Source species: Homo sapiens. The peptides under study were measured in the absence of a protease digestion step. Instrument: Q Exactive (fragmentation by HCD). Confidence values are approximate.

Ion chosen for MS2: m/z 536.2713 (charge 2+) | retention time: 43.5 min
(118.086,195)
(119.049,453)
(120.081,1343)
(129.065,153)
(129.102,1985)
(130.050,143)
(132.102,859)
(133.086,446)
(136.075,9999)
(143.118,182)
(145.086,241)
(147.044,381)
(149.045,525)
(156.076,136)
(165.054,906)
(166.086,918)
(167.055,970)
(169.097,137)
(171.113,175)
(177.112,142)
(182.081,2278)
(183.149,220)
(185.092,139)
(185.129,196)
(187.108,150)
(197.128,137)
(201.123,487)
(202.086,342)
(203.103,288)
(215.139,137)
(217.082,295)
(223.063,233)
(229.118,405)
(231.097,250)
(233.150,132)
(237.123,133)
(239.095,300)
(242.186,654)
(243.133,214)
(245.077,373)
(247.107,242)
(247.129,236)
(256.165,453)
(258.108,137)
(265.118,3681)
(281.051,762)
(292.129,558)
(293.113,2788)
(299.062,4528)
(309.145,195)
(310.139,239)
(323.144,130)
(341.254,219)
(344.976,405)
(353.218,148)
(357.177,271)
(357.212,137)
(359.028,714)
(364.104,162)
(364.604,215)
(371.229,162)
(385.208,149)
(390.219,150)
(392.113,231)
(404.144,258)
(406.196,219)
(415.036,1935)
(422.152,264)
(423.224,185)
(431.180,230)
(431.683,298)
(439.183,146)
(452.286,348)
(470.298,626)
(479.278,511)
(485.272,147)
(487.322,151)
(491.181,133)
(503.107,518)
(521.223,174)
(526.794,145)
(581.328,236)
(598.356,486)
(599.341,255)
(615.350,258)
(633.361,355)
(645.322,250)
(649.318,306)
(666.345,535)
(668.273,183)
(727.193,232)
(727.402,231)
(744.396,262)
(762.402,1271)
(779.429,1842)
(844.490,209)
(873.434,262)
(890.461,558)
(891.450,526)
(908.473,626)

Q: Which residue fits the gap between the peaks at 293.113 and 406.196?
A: The spacing comes out at 113.083. That corresponds to leucine or isoleucine (L/I), residue mass 113.084.

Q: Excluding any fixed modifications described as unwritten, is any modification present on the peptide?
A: No reportable modification.

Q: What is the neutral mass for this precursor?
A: The neutral mass is 1070.528 Da, from (m/z − 1.00728) × 2.

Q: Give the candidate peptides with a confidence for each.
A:
* YELKVEQY (prob. 0.99)

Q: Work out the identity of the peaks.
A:
136.075,Y immonium
265.118,a2
293.113,b2
182.081,y1
779.429,y6
762.402,b6
242.186,int. LK
470.298,int. ELKV
908.473,y7
292.129,y2-H2O
890.461,b7
666.345,y5
891.450,y7-NH3
201.123,int. VE-CO
229.118,int. VE
633.361,b5
649.318,y5-NH3
357.177,int. VEQ
422.152,y3-NH3
744.396,b6-H2O
873.434,b7-NH3
615.350,b5-H2O
310.139,y2
341.254,int. LKV
406.196,b3
243.133,int. EL
521.223,y4-NH3
371.229,int. ELK
390.219,y6++
353.218,int. ELK-H2O
485.272,int. KVEQ
439.183,y3
258.108,int. EQ
215.139,int. EL-CO
357.212,int. KVE

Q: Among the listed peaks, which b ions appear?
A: b2, b3, b5, b6 and b7.